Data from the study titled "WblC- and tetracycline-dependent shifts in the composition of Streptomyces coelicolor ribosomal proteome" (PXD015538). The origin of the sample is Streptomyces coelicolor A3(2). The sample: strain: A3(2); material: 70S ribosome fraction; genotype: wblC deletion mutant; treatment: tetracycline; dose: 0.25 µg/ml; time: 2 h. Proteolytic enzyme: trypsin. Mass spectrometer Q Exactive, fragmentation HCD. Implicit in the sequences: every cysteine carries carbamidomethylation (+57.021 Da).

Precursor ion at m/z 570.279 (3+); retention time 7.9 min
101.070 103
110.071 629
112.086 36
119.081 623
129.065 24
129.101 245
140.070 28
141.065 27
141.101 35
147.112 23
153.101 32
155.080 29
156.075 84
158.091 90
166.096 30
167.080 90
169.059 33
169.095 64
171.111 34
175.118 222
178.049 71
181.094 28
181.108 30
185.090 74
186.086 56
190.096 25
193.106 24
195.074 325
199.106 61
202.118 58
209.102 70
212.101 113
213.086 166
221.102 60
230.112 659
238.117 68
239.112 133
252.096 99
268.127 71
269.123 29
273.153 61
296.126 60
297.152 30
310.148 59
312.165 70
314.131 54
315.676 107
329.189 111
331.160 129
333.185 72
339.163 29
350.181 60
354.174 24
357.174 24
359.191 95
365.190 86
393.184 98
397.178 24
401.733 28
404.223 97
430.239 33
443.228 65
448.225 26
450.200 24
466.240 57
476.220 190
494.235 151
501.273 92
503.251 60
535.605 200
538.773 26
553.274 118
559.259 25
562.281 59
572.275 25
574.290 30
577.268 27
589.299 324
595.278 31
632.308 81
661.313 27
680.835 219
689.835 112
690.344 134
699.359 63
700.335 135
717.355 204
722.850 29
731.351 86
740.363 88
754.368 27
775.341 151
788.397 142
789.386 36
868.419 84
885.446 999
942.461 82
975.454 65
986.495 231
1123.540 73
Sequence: TQTPSAHTPAQGQASAR
Chance of being right: 99%
Modified residues: none
Elemental formula: C69H113N25O26
Backbone bonds with an ion: 11 of 16
Protein match: PhoH-like protein (SCO2532, Q9L2L5)
Protein's organism: Streptomyces coelicolor
Peak labels:
175.118: y1
333.185: y3
404.223: y4
589.299: y6
717.355: y7
788.397: y8
885.446: y9
443.228: y9^2
986.495: y10
1123.540: y11
562.281: y11^2
689.835: y14^2
740.363: y15^2
230.112: b2
331.160: b3
158.091: y1-NH3
572.275: y6-NH3
699.359: y7-H2O
700.335: y7-NH3
350.181: y7-H2O^2
868.419: y9-NH3
553.274: y11-H2O^2
632.308: y13-H2O^2
680.835: y14-H2O^2
731.351: y15-H2O^2
212.101: b2-H2O
213.086: b2-NH3
314.131: b3-NH3
975.454: b10-NH3
202.118: a2
141.101: int(PA-CO)
167.080: int(PS-H2O)
169.095: int(PA)
171.111: int(TP-CO)
181.094: int(TP-H2O)
181.108: int(AH-CO)
185.090: int(PS)
186.086: int(QG)
199.106: int(TP)
209.102: int(AH)
221.102: int(HT-H2O)
239.112: int(HT)
297.152: int(PAQ)
310.148: int(AHT)
354.174: int(PAQG)
357.174: int(TPSA)
393.184: int(PSAH)
397.178: int(SAHT)
494.235: int(PSAHT)
101.070: immonium Q
110.071: immonium H
112.086: immonium R-NH3